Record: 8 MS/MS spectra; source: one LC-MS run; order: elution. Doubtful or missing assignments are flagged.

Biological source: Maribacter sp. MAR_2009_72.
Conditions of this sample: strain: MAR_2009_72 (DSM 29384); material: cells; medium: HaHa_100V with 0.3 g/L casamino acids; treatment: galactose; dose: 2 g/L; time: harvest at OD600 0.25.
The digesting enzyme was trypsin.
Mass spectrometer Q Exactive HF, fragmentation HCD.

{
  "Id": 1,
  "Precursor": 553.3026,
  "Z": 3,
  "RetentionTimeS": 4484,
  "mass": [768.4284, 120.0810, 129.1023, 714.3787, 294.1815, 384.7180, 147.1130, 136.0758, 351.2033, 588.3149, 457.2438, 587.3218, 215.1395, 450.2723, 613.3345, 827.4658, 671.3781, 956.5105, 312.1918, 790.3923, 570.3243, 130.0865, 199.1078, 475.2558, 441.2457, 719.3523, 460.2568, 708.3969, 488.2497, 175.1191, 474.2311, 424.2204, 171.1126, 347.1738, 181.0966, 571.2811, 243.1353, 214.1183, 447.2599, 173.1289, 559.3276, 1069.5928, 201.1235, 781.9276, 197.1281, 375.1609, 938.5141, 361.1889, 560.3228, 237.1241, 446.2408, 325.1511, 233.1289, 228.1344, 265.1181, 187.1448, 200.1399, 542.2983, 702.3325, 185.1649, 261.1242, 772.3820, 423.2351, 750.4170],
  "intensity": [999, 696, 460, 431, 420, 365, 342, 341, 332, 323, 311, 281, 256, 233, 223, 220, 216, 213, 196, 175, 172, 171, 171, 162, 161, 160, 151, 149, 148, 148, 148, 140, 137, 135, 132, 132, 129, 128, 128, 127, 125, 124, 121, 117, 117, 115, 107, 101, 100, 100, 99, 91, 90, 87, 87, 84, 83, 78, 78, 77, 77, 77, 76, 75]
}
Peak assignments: y1 +K 147.1130; y2 +F 294.1815; y3 +G 351.2033; y4 +V 450.2723; y5 +Y 613.3345; y6 +T 714.3787; y7 +I 827.4658; y8 +E 956.5105; y9 +L 1069.5928; y13^2 750.4170; b3 +VGG 214.1183; b5 +PY 474.2311; b6 +I 587.3218; y1-NH3 130.0865; a2 129.1023; a5 446.2408; a6 559.3276; int IT-CO 187.1448; int IT-H2O 197.1281; int IT 215.1395; int PY-CO 233.1289; int TY-CO 237.1241; int LE 243.1353; int PY 261.1242; int TY 265.1181; immonium F 120.0810; immonium Y 136.0758
Likeliest peptide: VGGPYILEITYVGFK with an M+2 precursor
Confidence in the match: high, 90%
PTMs: none
Residues whose order the peaks leave open: V1-G2, P4-Y5

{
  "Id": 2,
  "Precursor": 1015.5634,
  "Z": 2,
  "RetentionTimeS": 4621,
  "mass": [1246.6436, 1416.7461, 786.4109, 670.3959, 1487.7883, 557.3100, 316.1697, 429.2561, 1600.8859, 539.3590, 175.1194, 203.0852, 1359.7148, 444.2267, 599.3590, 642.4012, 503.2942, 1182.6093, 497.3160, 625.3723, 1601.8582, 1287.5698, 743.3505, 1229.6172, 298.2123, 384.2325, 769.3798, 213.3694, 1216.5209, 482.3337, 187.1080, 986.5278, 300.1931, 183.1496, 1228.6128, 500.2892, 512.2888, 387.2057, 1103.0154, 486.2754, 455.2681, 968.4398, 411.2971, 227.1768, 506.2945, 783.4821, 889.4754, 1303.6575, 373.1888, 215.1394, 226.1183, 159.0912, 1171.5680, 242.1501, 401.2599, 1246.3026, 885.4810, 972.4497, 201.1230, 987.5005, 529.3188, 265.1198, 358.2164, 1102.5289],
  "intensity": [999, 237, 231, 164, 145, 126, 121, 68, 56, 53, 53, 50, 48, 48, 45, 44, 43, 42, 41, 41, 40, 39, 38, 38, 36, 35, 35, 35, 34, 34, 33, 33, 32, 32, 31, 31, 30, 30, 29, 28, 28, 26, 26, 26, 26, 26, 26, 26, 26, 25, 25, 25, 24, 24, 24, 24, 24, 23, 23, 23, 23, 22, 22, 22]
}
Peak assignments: y1 +R 175.1194; y4 +TIN 503.2942; y7 +PGE 786.4109; y8 +V 885.4810; y9 +T 986.5278; y11 +PY 1246.6436; y13 +GL 1416.7461; y14 +A 1487.7883; y15 +L 1600.8859; b2 +MA 203.0852; b3 +L 316.1697; b4 +L 429.2561; b7 +LAG 670.3959; b8 +L 783.4821; y7-NH3 769.3798; y11-NH3 1229.6172; a4 401.2599; a7 642.4012; int TV 201.1230; int TI 215.1394; int LL 227.1768; int LAG 242.1501; int YT 265.1198; int ALL 298.2123; int ALLL 411.2971
Likeliest peptide: MALLLAGLPYTVPGETINR with an M+1 precursor
Confidence in the match: very high, 99%
PTMs: none
Residues whose order the peaks leave open: M1-A2, P9-Y10, P13-E15, T16-N18

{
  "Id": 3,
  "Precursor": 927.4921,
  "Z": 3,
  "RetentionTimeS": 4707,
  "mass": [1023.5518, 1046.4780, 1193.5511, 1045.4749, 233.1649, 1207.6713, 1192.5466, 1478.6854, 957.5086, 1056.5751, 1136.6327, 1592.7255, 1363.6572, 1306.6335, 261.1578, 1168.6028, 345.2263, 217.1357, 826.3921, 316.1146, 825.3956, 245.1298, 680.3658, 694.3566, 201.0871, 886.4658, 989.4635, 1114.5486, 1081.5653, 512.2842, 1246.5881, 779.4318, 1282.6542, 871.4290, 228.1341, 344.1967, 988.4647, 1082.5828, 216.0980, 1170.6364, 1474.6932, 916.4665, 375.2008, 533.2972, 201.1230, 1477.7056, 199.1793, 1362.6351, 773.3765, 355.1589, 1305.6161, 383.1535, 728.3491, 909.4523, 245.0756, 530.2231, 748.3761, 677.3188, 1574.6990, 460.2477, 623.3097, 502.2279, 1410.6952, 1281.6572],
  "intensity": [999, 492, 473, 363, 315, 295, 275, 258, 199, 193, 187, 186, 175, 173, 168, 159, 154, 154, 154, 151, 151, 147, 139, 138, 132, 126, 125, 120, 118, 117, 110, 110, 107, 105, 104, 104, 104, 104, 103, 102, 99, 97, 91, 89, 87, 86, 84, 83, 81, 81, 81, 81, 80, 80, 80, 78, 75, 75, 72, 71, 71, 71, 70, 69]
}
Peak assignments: y5 533.2972; y6 +F 680.3658; y7 +V 779.4318; y9 +PF 1023.5518; y9^2 512.2842; y10 +I 1136.6327; y11 +A 1207.6713; b2 +ML 245.1298; b7 773.3765; b8 +L 886.4658; b9 +A 957.5086; b10 +V 1056.5751; b11 +N 1170.6364; b14-H2O^2 728.3491; a2 217.1357; int PFV 344.1967
Likeliest peptide: MLGKVDELAVNTDSVAIPFVFGETVK with an M+1 precursor
Confidence in the match: high, 85%
PTMs: none
Residues whose order the peaks leave open: M1-L2, G3-E7, T12-V15, P18-F19, G22-K26

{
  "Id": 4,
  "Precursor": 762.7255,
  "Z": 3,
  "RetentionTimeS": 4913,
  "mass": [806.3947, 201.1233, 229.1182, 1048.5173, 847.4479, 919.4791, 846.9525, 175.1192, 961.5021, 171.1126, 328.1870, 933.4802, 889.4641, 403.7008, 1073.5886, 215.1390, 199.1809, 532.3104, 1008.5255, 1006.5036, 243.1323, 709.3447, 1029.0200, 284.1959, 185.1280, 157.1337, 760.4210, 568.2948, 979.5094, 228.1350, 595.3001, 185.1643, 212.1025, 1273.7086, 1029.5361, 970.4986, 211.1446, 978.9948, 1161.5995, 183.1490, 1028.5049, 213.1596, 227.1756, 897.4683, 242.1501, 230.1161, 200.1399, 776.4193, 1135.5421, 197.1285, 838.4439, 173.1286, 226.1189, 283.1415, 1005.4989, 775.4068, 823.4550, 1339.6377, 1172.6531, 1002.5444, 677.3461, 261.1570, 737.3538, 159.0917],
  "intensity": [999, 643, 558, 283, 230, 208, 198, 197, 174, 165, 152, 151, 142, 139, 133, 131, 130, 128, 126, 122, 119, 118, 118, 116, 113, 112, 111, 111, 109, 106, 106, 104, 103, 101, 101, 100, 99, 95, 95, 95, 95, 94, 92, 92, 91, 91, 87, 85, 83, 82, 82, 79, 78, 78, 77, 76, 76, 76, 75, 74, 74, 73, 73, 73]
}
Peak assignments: y1 +R 175.1192; y4 +FSW 595.3001; y5 +N 709.3447; y6 +P 806.3947; y6^2 403.7008; y7 +L 919.4791; y8 +E 1048.5173; y9 +I 1161.5995; b2 +GI 171.1126; immonium W 159.0917
Likeliest peptide: GIETQLYFTAIELPNFSWR with an M+1 precursor
Confidence in the match: high, 90%
PTMs: none
Residues whose order the peaks leave open: G1-I2, E3-A10, F16-W18

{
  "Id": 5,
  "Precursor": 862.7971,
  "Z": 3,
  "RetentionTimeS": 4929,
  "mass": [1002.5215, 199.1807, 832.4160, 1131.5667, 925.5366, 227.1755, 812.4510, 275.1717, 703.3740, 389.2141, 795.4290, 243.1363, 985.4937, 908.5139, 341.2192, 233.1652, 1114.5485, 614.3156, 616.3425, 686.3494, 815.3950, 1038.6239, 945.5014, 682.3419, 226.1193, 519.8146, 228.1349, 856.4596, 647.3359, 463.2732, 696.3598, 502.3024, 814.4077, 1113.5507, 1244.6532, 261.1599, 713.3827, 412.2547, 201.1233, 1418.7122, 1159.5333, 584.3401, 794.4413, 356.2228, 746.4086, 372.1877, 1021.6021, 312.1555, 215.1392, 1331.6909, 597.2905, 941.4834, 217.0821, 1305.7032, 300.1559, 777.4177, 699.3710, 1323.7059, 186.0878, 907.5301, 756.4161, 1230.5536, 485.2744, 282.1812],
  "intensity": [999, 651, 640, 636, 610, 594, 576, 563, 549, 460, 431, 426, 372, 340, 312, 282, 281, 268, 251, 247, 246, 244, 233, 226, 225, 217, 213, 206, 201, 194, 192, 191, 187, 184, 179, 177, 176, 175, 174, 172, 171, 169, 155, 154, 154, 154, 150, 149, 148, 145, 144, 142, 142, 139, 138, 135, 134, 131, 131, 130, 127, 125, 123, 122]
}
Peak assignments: y2 +KQ 275.1717; y3 +N 389.2141; y4 +L 502.3024; y5 +N 616.3425; y6 +S 703.3740; y7 +E 832.4160; y8 +I 945.5014; y9 +G 1002.5215; y10 +E 1131.5667; y11 +L 1244.6532; y12 +S 1331.6909; y13 +S 1418.7122; b2 +IL 227.1755; b3 +N 341.2192; b4 +A 412.2547; b6 +N(+0.98)S 614.3156; b7 +V 713.3827; b8 +V 812.4510; b9 +L 925.5366; b10 +L 1038.6239; y3-NH3 372.1877; y4-NH3 485.2744; y6-NH3 686.3494; y7-H2O 814.4077; y7-NH3 815.3950; y9-NH3 985.4937; y10-H2O 1113.5507; y10-NH3 1114.5485; b6-NH3 597.2905; b7-NH3 696.3598; b8-H2O 794.4413; b8-NH3 795.4290; b9-H2O 907.5301; b9-NH3 908.5139; b10-NH3 1021.6021; b13-H2O 1323.7059; a2 199.1807; prec-H2O^3 856.4596; int NA 186.0878; int SL 201.1233; int LE-CO 215.1392; int ES 217.0821; int LN 228.1349; int LE 243.1363; int LEG 300.1559
Likeliest peptide: ILNAN(+0.98)SVVLLESSLEGIESNLNKQ with an M+1 precursor
Confidence in the match: high, 90%
PTMs: deamidation on N5
Residues whose order the peaks leave open: N5-S6, K23-Q24

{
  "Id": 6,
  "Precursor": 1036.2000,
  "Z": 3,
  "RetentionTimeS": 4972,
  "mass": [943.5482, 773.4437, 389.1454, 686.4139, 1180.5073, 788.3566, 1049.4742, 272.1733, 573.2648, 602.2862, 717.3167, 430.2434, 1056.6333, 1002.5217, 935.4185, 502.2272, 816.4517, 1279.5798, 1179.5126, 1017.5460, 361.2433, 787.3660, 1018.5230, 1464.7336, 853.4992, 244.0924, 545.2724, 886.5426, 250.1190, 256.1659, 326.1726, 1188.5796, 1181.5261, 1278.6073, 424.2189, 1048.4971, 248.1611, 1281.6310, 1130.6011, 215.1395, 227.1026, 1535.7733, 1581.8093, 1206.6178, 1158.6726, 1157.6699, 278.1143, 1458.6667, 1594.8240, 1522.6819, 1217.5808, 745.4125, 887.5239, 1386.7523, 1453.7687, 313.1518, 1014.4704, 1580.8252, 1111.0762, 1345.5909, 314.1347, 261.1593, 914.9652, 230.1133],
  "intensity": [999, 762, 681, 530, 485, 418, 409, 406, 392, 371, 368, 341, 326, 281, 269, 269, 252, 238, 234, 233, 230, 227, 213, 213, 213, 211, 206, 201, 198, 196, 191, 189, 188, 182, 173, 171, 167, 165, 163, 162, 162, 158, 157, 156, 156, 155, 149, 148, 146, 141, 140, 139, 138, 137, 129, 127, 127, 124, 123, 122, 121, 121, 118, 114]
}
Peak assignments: y2 +TK 248.1611; y3 +L 361.2433; y6 +PEV 686.4139; y7 +S 773.4437; y9 +GL 943.5482; y10 +L 1056.6333; y11 +T 1157.6699; b3 +SDW 389.1454; b4 +I 502.2272; b5 +A 573.2648; b13 1458.6667; a5 545.2724; int SPE 314.1347; int PEV 326.1726; y11 isotope 1158.6726
Likeliest peptide: SDWIALDDN(+0.98)GEQLFLTQTLGLSPEVLTK with an M+2 precursor
Confidence in the match: low, 50%
Alternative assignments: SDWIALDDNGEQLFLTQTLGLSPEVLTK with an M+3 precursor [very low, 30%]
Deamidation and a 13C precursor both add about 1 Da.

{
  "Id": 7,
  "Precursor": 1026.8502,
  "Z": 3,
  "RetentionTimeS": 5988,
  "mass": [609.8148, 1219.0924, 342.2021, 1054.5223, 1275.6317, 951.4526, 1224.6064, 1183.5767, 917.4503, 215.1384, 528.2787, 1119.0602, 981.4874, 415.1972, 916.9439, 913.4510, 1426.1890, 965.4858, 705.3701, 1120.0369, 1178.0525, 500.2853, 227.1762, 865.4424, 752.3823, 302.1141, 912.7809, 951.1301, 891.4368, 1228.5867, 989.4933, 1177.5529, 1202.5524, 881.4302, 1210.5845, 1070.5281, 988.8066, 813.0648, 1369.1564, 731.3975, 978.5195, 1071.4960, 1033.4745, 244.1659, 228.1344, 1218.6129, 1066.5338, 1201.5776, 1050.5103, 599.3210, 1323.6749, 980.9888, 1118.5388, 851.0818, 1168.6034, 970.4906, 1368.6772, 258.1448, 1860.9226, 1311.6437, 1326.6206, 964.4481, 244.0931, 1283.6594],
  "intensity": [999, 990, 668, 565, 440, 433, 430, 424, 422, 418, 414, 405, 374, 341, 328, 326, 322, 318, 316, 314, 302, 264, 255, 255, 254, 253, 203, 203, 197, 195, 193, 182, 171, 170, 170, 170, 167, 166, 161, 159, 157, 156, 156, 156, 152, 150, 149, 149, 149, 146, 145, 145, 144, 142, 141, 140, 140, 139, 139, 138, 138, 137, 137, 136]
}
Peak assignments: y6 705.3701; y10 1218.6129; y10^2 609.8148; y13^2 +GLD 752.3823; y15^2 +EE 881.4302; y16^2 +A 916.9439; y17^2 +K 980.9888; y18^2 +F 1054.5223; y19^2 +E 1119.0602; y20^2 +E 1183.5767; y21^2 +A 1219.0924; y22^2 +L 1275.6317; y23^2 +W 1368.6772; y23^3 912.7809; y24^2 +D 1426.1890; y24^3 951.1301; b2 +II 227.1762; b3 +D 342.2021; b4 +W 528.2787; b8 970.4906; y10-NH3 1201.5776; y21-NH3^2 1210.5845; a4 500.2853; int DW 302.1141; int IDW 415.1972; y16^2 isotope 917.4503; y17^2 isotope 981.4874
Likeliest peptide: IIDWLAEEFKAEEGLDLREDSMALQR with an M+1 precursor
Confidence in the match: very high, 99%
PTMs: none
Source protein: Chaperone protein DnaK (dnaK, A0A1H4QIP0)
Residues whose order the peaks leave open: G14-D16, L17-D20, S21-R26

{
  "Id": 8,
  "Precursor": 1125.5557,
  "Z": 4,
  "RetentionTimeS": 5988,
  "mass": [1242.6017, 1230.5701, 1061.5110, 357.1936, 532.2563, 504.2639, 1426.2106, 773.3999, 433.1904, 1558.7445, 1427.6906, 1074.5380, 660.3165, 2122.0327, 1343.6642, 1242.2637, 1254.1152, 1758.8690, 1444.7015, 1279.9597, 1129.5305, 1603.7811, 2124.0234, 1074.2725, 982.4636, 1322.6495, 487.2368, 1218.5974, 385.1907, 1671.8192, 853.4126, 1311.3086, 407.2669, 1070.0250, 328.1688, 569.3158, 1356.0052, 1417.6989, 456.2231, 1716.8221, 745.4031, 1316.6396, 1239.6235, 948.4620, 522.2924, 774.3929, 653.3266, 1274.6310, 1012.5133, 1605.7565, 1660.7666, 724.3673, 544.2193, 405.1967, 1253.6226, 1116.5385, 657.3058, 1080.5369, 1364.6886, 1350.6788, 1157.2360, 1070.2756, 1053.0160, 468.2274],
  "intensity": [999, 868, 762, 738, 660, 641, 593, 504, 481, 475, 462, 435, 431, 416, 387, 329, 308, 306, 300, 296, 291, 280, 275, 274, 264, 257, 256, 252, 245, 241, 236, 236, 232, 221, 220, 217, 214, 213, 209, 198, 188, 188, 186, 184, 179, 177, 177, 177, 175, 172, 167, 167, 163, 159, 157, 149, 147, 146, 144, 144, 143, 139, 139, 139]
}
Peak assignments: y3 +LFK 407.2669; y4 +D 522.2924; y5 +M 653.3266; y6 +A 724.3673; y7 +E 853.4126; y8 +E 982.4636; y9 +F 1129.5305; y10 +T 1230.5701; y11 +I 1343.6642; y12 +T 1444.7015; y13 +N 1558.7445; y14 +L 1671.8192; y15 +S 1758.8690; y16^2 +H 948.4620; y18 +PE 2122.0327; y18^2 1061.5110; y22^2 1253.6226; y25^2 +PTF 1426.2106; y33^3 1242.2637; y34^3 +I 1279.9597; y35^3 +Q 1322.6495; b4 433.1904; b5 +V 532.2563; b6 +Q 660.3165; b7 +I 773.3999; y12-NH3 1427.6906; y25-NH3^2 1417.6989; b10-H2O 1012.5133; b12-H2O 1242.6017; a4 405.1967; a5 504.2639; a7 745.4031; int PMV 328.1688; int GPMV 385.1907; y22^2 isotope 1254.1152
Likeliest peptide: FGPMVQIGTVDDEEKPTFASLLPEHSLNTITFEEAMDLFK with an M+2 precursor
Confidence in the match: very high, 99%
PTMs: none
Residues whose order the peaks leave open: F1-M4, G8-K15, P16-F18, A19-L22, P23-E24, L38-K40